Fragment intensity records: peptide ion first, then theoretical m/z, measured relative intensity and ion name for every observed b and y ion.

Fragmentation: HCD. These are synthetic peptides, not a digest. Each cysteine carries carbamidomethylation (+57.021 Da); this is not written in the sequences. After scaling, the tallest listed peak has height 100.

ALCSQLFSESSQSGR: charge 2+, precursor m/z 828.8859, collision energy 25
BEGIN PEAKS
175.119 / 2.0 (y1)
185.128 / 6.0 (b2)
232.140 / 8.0 (y2)
319.172 / 17.0 (y3)
345.159 / 28.0 (b3)
432.191 / 6.0 (b4)
447.231 / 7.0 (y4)
534.263 / 16.0 (y5)
560.250 / 23.0 (b5)
613.294 / 2.0 (y11++)
621.295 / 35.0 (y6)
673.334 / 37.0 (b6)
736.825 / 39.0 (y13++)
750.338 / 24.0 (y7)
793.367 / 3.0 (y14++)
820.402 / 38.0 (b7)
837.370 / 88.0 (y8)
907.434 / 6.0 (b8)
984.438 / 100.0 (y9)
1036.477 / 5.0 (b9)
1097.522 / 50.0 (y10)
1123.509 / 3.0 (b10)
1225.581 / 14.0 (y11)
1312.613 / 24.0 (y12)
1338.599 / 3.0 (b12)
1472.643 / 5.0 (y13)
END PEAKS

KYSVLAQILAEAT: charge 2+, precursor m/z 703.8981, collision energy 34
BEGIN PEAKS
120.066 / 50.0 (y1)
191.103 / 50.0 (y2)
292.166 / 8.0 (b2)
320.145 / 7.0 (y3)
331.697 / 9.0 (b6++)
379.198 / 6.0 (b3)
391.182 / 3.0 (y4)
395.727 / 31.0 (b7++)
452.269 / 35.0 (b8++)
478.266 / 13.0 (b4)
504.266 / 3.0 (y5)
508.811 / 15.0 (b9++)
544.329 / 5.0 (b10++)
591.350 / 26.0 (b5)
617.350 / 2.0 (y6)
644.369 / 5.0 (b12++)
662.387 / 26.0 (b6)
790.446 / 92.0 (b7)
903.530 / 100.0 (b8)
1016.614 / 29.0 (b9)
1087.651 / 24.0 (b10)
1216.694 / 12.0 (b11)
END PEAKS

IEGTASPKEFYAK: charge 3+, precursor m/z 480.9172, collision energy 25
BEGIN PEAKS
147.113 / 4.0 (y1)
218.150 / 3.0 (y2)
243.134 / 18.0 (b2)
300.155 / 2.0 (b3)
381.213 / 1.0 (y3)
441.740 / 3.0 (y7++)
485.256 / 4.0 (y8++)
520.774 / 2.0 (y9++)
528.282 / 1.0 (y4)
571.298 / 3.0 (y10++)
599.809 / 100.0 (y11++)
656.325 / 3.0 (b7)
664.330 / 81.0 (y12++)
882.472 / 7.0 (y7)
969.504 / 3.0 (y8)
1040.541 / 1.0 (y9)
END PEAKS

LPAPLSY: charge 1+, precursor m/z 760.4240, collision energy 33
BEGIN PEAKS
182.081 / 14.0 (y1)
211.144 / 72.0 (b2)
269.113 / 24.0 (y2)
282.181 / 23.0 (b3)
379.234 / 28.0 (b4)
382.197 / 6.0 (y3)
479.250 / 100.0 (y4)
492.318 / 11.0 (b5)
550.287 / 11.0 (y5)
579.350 / 6.0 (b6)
647.340 / 21.0 (y6)
END PEAKS

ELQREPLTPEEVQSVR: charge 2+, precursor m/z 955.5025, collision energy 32
BEGIN PEAKS
175.119 / 50.0 (y1)
527.294 / 25.0 (b4)
588.346 / 25.0 (y5)
656.336 / 50.0 (b5)
890.981 / 75.0 (y15++)
943.484 / 50.0 (y8)
967.521 / 50.0 (b8)
1254.669 / 100.0 (y11)
1322.659 / 25.0 (b11)
END PEAKS

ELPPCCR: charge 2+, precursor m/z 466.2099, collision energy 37
BEGIN PEAKS
175.119 / 9.0 (y1)
243.134 / 4.0 (b2)
296.620 / 36.0 (y4++)
335.150 / 3.0 (y2)
345.147 / 51.0 (y5++)
495.180 / 14.0 (y3)
592.233 / 100.0 (y4)
689.286 / 47.0 (y5)
END PEAKS

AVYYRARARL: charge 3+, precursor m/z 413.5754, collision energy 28
BEGIN PEAKS
171.113 / 17.1 (b2)
293.693 / 2.9 (y5++)
453.275 / 8.6 (y7++)
534.807 / 100.0 (y8++)
584.341 / 22.9 (y9++)
END PEAKS